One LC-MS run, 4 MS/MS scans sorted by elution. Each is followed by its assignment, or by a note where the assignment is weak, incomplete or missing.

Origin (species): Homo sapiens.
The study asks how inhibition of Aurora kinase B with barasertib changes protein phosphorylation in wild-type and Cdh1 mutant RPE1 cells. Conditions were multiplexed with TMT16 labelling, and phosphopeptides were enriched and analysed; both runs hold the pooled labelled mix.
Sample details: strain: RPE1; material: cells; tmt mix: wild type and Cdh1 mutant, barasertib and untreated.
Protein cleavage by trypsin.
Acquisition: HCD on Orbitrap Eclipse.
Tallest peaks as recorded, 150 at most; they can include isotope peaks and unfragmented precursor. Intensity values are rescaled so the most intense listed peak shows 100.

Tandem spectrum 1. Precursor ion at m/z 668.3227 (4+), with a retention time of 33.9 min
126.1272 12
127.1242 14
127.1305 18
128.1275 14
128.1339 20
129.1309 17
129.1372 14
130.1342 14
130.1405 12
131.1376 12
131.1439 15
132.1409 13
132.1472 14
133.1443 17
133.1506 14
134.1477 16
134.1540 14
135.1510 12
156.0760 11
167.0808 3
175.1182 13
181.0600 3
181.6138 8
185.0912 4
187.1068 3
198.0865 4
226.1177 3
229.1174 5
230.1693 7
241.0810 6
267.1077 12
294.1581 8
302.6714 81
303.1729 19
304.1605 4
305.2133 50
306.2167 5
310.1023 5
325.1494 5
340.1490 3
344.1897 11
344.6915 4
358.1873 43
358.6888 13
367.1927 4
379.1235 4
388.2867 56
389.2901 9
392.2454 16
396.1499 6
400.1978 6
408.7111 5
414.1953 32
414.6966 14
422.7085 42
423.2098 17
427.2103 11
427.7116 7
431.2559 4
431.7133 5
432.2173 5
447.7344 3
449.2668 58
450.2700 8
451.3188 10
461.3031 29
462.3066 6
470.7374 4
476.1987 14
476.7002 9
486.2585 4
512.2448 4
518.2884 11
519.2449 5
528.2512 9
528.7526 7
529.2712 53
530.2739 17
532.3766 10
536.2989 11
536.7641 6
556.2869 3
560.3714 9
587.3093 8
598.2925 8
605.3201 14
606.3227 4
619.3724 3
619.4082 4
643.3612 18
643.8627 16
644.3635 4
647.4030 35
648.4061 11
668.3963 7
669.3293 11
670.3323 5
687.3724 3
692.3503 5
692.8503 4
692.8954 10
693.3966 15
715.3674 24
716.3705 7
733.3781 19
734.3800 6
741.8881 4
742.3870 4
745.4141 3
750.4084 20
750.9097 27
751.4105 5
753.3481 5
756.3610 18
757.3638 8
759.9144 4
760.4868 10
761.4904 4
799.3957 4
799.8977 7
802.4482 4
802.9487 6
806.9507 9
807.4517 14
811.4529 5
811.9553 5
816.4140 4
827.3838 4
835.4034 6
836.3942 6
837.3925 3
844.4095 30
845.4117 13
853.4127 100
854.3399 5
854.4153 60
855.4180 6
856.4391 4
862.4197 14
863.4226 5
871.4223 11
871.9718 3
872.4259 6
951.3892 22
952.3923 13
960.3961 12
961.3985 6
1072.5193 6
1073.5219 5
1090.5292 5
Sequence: (tmtpro)-SGSS(ph)QELDVK(tmtpro)PSAS(ph)PQER [0.95]
Mods: a TMTpro tag on the N-terminus, phosphorylation on S4, a TMTpro tag on K10 and phosphorylation on S14
Calculated mass: 2669.2596 Da
Source protein: Serine/arginine repetitive matrix protein 2 (SRRM2, Q9UQ35)
Order taken from the database: S4-E6, S12-S14, P15-Q16
Assignments: 126.1272 reporter ion | 127.1242 reporter ion | 127.1305 reporter ion | 128.1275 reporter ion | 128.1339 reporter ion | 129.1309 reporter ion | 129.1372 reporter ion | 130.1342 reporter ion | 130.1405 reporter ion | 131.1376 reporter ion | 131.1439 reporter ion | 132.1409 reporter ion | 132.1472 reporter ion | 133.1443 reporter ion | 133.1506 reporter ion | 134.1477 reporter ion | 134.1540 reporter ion | 135.1510 reporter ion | 175.1182 y1 | 304.1605 y2 | 305.2133 whole tag | 306.2167 whole tag M+1 | 392.2454 b1 | 427.2103 y8-H3PO4++ | 427.7116 y8-H3PO4++ M+1 | 431.2559 b2-H2O | 449.2668 b2 | 450.2700 b2 M+1 | 476.1987 y8++ | 476.7002 y8++ M+1 | 512.2448 y4-NH3 | 518.2884 b3-H2O | 529.2712 y4 | 530.2739 y4 M+1 | 536.2989 b3 | 598.2925 y5-H3PO4 | 605.3201 b4-H3PO4 | 606.3227 b4-H3PO4 M+1 | 643.3612 y9-H3PO4++ | 643.8627 y9-H3PO4++ M+1 | 644.3635 y9-H3PO4++ M+2 | 647.4030 internal-DVK(tmtpro) | 648.4061 internal-DVK(tmtpro) M+1 | 692.3503 y9++ | 692.8503 y9++ M+1 | 692.8954 y10-H3PO4++ | 693.3966 y10-H3PO4++ M+1 | 733.3781 b5-H3PO4 | 734.3800 b5-H3PO4 M+1 | 741.8881 y10++ | 742.3870 y10++ M+1 | 750.4084 y11-H3PO4++ | 750.9097 y11-H3PO4++ M+1 | 751.4105 y11-H3PO4++ M+2 | 756.3610 y7-H3PO4 | 757.3638 y7-H3PO4 M+1 | 760.4868 internal-LDVK(tmtpro) | 761.4904 internal-LDVK(tmtpro) M+1 | 799.3957 y11++ | 799.8977 y11++ M+1 | 806.9507 y12-H3PO4++ | 807.4517 y12-H3PO4++ M+1 | 811.4529 b10-H3PO4++ | 811.9553 b10-H3PO4++ M+1 | 853.4127 y8-H3PO4 | 854.3399 y7 | 854.4153 y8-H3PO4 M+1 | 855.4180 y8-H3PO4 M+2 | 862.4197 b6-H3PO4 | 863.4226 b6-H3PO4 M+1 | 951.3892 y8 | 952.3923 y8 M+1 | 960.3961 b6 | 961.3985 b6 M+1 | 1090.5292 b8-H3PO4

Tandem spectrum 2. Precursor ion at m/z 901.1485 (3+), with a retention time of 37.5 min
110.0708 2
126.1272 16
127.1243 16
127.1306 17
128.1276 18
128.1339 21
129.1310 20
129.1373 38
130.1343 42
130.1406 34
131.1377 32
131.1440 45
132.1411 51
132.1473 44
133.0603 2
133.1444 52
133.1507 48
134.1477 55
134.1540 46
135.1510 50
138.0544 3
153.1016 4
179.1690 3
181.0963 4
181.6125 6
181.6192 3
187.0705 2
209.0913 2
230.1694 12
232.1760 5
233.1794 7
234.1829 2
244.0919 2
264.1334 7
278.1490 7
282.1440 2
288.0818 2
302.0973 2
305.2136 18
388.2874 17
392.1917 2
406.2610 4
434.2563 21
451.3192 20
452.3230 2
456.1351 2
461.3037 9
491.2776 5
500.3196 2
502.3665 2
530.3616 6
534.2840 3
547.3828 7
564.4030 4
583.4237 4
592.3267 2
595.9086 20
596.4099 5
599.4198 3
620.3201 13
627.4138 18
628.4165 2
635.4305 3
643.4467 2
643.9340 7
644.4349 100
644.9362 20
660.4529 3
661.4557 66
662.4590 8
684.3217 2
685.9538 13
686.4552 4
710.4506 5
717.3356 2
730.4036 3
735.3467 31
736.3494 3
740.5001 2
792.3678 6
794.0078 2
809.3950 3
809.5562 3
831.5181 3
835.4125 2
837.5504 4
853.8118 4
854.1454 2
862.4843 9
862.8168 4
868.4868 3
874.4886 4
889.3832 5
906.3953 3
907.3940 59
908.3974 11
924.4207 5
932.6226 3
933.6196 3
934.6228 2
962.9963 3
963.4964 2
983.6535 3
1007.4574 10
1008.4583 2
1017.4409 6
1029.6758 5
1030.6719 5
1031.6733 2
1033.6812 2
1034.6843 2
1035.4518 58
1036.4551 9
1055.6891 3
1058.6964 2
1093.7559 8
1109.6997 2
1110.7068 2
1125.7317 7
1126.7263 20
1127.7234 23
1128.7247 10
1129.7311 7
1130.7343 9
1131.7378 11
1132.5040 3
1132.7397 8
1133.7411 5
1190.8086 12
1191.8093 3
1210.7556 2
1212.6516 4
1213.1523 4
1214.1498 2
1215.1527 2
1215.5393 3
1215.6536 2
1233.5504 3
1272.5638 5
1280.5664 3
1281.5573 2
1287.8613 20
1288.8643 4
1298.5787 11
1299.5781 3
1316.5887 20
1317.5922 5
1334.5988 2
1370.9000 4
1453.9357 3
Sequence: (tmtpro)-EGEDGDQPTT(ph)PPK(tmtpro)PLK(tmtpro) [0.99]
Mods: a TMTpro tag on the N-terminus, phosphorylation on T10, a TMTpro tag on K13 and a TMTpro tag on K16
Calculated mass: 2700.4193 Da
Source protein: DNA ligase 1 (LIG1, P18858)
Order taken from the database: none
Assignments: 126.1272 reporter ion | 127.1243 reporter ion | 127.1306 reporter ion | 128.1276 reporter ion | 128.1339 reporter ion | 129.1310 reporter ion | 129.1373 reporter ion | 130.1343 reporter ion | 130.1406 reporter ion | 131.1377 reporter ion | 131.1440 reporter ion | 132.1411 reporter ion | 132.1473 reporter ion | 133.1444 reporter ion | 133.1507 reporter ion | 134.1477 reporter ion | 134.1540 reporter ion | 135.1510 reporter ion | 187.0705 internal-GE | 244.0919 internal-DQ | 288.0818 internal-DGD | 302.0973 internal-GED | 305.2136 whole tag | 406.2610 a1 | 434.2563 b1 | 451.3192 y1 | 452.3230 y1 M+1 | 491.2776 b2 | 502.3665 internal-PK(tmtpro)-CO | 530.3616 internal-PK(tmtpro) | 547.3828 y4++ | 564.4030 y2 | 592.3267 a3 | 595.9086 y5++ | 596.4099 y5++ M+1 | 620.3201 b3 | 627.4138 internal-PPK(tmtpro) | 628.4165 internal-PPK(tmtpro) M+1 | 643.4467 y3-H2O | 644.4349 y6++ | 644.9362 y6++ M+1 | 661.4557 y3 | 662.4590 y3 M+1 | 685.9538 y7-H3PO4++ | 686.4552 y7-H3PO4++ M+1 | 717.3356 b4-H2O | 735.3467 b4 | 736.3494 b4 M+1 | 740.5001 internal-PK(tmtpro)PL | 792.3678 b5 | 837.5504 internal-PPK(tmtpro)PL | 868.4868 prec-H3PO4+++ | 889.3832 b6-H2O | 907.3940 b6 | 908.3974 b6 M+1 | 1007.4574 a7 | 1008.4583 a7 M+1 | 1017.4409 b7-H2O | 1035.4518 b7 | 1036.4551 b7 M+1 | 1093.7559 y4 | 1132.5040 b8 | 1190.8086 y5 | 1191.8093 y5 M+1 | 1215.5393 b9-H2O | 1233.5504 b9 | 1287.8613 y6 | 1288.8643 y6 M+1 | 1316.5887 b10-H3PO4 | 1317.5922 b10-H3PO4 M+1 | 1370.9000 y7-H3PO4

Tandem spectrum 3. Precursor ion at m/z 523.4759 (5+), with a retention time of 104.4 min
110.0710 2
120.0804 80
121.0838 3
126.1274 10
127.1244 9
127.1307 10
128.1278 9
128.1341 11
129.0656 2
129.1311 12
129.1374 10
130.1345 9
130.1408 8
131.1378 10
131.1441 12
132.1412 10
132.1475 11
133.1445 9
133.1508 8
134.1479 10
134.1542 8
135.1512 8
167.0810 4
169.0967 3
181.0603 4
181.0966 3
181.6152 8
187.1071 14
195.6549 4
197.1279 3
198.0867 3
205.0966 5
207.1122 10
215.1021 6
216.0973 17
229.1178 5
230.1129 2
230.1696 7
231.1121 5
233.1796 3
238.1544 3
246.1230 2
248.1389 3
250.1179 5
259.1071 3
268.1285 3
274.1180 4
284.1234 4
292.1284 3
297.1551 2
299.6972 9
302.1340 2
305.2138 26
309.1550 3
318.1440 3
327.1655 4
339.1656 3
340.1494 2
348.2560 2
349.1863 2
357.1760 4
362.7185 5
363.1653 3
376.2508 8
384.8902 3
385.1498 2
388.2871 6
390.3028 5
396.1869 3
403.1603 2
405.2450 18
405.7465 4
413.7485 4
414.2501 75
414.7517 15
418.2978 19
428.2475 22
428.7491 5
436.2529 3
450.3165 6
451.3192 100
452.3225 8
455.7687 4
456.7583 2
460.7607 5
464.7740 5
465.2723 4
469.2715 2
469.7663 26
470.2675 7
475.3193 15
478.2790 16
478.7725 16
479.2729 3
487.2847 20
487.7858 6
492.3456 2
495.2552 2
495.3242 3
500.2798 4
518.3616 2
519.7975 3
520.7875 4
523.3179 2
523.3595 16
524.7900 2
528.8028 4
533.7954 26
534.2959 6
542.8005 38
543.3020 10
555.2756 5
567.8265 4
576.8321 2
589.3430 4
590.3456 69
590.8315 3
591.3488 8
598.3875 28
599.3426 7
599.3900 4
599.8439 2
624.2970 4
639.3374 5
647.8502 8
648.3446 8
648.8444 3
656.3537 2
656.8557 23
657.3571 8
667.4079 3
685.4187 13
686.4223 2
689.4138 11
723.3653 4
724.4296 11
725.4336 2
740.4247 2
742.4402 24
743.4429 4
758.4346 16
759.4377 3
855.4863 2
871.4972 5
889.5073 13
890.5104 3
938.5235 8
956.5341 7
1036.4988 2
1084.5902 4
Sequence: (tmtpro)-LGDVS(ph)PTQIDVSQFGSFK(tmtpro) [0.99]
Mods: a TMTpro tag on the N-terminus, phosphorylation on S5 and a TMTpro tag on K18
Calculated mass: 2612.3384 Da
Source protein: Microtubule-associated protein 1B (MAP1B, P46821)
Order taken from the database: S5-Q13
Assignments: 120.0804 imm. F | 121.0838 imm. F M+1 | 126.1274 reporter ion | 127.1244 reporter ion | 127.1307 reporter ion | 128.1278 reporter ion | 128.1341 reporter ion | 129.1311 reporter ion | 129.1374 reporter ion | 130.1345 reporter ion | 130.1408 reporter ion | 131.1378 reporter ion | 131.1441 reporter ion | 132.1412 reporter ion | 132.1475 reporter ion | 133.1445 reporter ion | 133.1508 reporter ion | 134.1479 reporter ion | 134.1542 reporter ion | 135.1512 reporter ion | 169.0967 internal-VS-H2O | 187.1071 internal-VS | 198.0867 internal-SQ-H2O | 205.0966 internal-FG | 215.1021 internal-DV | 216.0973 internal-SQ | 229.1178 internal-ID | 230.1129 internal-TQ | 274.1180 internal-FGS-H2O | 284.1234 internal-DVS-H2O | 292.1284 internal-FGS | 299.6972 y2++ | 302.1340 internal-DVS | 305.2138 whole tag | 309.1550 internal-PTQ-H2O | 327.1655 internal-PTQ | 357.1760 internal-QID | 362.7185 y4-H2O++ | 363.1653 internal-SQF | 390.3028 a1 | 418.2978 b1 | 436.2529 y5-H2O++ | 451.3192 y1 | 452.3225 y1 M+1 | 475.3193 b2 | 500.2798 y6-H2O++ | 555.2756 internal-PTQID | 590.3456 b3 | 591.3488 b3 M+1 | 598.3875 y2 | 599.3900 y2 M+1 | 667.4079 y3-H2O | 685.4187 y3 | 686.4223 y3 M+1 | 689.4138 b4 | 724.4296 y4-H2O | 725.4336 y4-H2O M+1 | 742.4402 y4 | 743.4429 y4 M+1 | 758.4346 b5-H3PO4 | 759.4377 b5-H3PO4 M+1 | 855.4863 b6-H3PO4 | 871.4972 y5-H2O | 889.5073 y5 | 890.5104 y5 M+1 | 956.5341 b7-H3PO4 | 1036.4988 b7-H2O | 1084.5902 b8-H3PO4

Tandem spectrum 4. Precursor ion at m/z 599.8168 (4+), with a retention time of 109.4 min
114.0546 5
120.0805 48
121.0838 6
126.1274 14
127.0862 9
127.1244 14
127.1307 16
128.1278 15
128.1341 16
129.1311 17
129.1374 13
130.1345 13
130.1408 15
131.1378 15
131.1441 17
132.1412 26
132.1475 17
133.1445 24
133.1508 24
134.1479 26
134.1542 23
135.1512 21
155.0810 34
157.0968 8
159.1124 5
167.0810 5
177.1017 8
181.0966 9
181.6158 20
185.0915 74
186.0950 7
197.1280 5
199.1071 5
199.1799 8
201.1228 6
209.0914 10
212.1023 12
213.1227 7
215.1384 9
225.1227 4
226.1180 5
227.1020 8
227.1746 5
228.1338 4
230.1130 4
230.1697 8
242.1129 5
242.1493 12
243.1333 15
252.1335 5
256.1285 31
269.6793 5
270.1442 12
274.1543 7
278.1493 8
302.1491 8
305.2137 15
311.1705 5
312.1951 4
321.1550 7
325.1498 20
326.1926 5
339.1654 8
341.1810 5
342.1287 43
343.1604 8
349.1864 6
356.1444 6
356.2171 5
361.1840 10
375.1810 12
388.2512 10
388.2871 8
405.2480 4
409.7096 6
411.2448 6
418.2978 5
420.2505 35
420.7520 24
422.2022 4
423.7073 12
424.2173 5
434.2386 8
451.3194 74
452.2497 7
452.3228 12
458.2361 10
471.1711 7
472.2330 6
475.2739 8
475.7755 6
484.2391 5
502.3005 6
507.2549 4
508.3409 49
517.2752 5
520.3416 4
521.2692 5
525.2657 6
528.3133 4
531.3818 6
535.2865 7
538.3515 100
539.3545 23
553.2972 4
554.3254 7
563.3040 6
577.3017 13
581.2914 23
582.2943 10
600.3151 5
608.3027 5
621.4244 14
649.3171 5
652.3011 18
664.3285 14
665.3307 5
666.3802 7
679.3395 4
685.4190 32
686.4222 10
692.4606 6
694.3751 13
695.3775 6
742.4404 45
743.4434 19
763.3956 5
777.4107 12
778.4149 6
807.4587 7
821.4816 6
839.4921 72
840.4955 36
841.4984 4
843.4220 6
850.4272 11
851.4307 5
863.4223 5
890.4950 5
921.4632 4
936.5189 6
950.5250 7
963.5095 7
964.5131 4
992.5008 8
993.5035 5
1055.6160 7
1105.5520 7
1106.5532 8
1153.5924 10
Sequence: (ac)-AAASVT(ph)PPGSLELLQPGFSK(tmtpro) [0.65]; (ac)-AAASVTPPGS(ph)LELLQPGFSK(tmtpro) [0.20]; (ac)-AAAS(ph)VTPPGSLELLQPGFSK(tmtpro) [0.15]
Source protein: TNF receptor-associated factor 2 (TRAF2, Q12933)
Assignments (best match): 114.0546 b1 | 120.0805 imm. F | 121.0838 imm. F M+1 | 126.1274 reporter ion | 127.0862 internal-PG-CO | 127.1244 reporter ion | 127.1307 reporter ion | 128.1278 reporter ion | 128.1341 reporter ion | 129.1311 reporter ion | 129.1374 reporter ion | 130.1345 reporter ion | 130.1408 reporter ion | 131.1378 reporter ion | 131.1441 reporter ion | 132.1412 reporter ion | 132.1475 reporter ion | 133.1445 reporter ion | 133.1508 reporter ion | 134.1479 reporter ion | 134.1542 reporter ion | 135.1512 reporter ion | 155.0810 internal-PG | 157.0968 a2 | 167.0810 b2-H2O | 185.0915 b2 | 186.0950 b2 M+1 | 199.1799 internal-LL-CO | 201.1228 internal-SL | 212.1023 internal-AAS-H2O | 215.1384 internal-LE-CO | 225.1227 internal-LE-H2O | 226.1180 internal-QP | 227.1746 internal-LL | 228.1338 a3 | 230.1130 internal-AAS | 242.1129 internal-PGS | 242.1493 internal-LQ | 243.1333 internal-LE | 252.1335 internal-PPG | 256.1285 b3 | 269.6793 y2++ | 302.1491 internal-PGF | 305.2137 whole tag | 325.1498 b4-H2O | 339.1654 internal-PPGS | 343.1604 b4 | 356.2171 internal-LEL | 411.2448 y5-H2O++ | 420.2505 y5++ | 420.7520 y5++ M+1 | 424.2173 b5-H2O | 451.3194 y1 | 452.2497 internal-PPGSL | 452.3228 y1 M+1 | 475.2739 y6-H2O++ | 475.7755 y6-H2O++ M+1 | 484.2391 internal-PGSLE | 520.3416 y2-H2O | 525.2657 b6-H3PO4 | 538.3515 y2 | 539.3545 y2 M+1 | 581.2914 internal-PPGSLE | 582.2943 internal-PPGSLE M+1 | 685.4190 y3 | 686.4222 y3 M+1 | 742.4404 y4 | 743.4434 y4 M+1 | 821.4816 y5-H2O | 839.4921 y5 | 840.4955 y5 M+1 | 841.4984 y5 M+2 | 863.4223 b10-H3PO4 | 950.5250 y6-NH3 | 1105.5520 b12-H3PO4 | 1106.5532 b12-H3PO4 M+1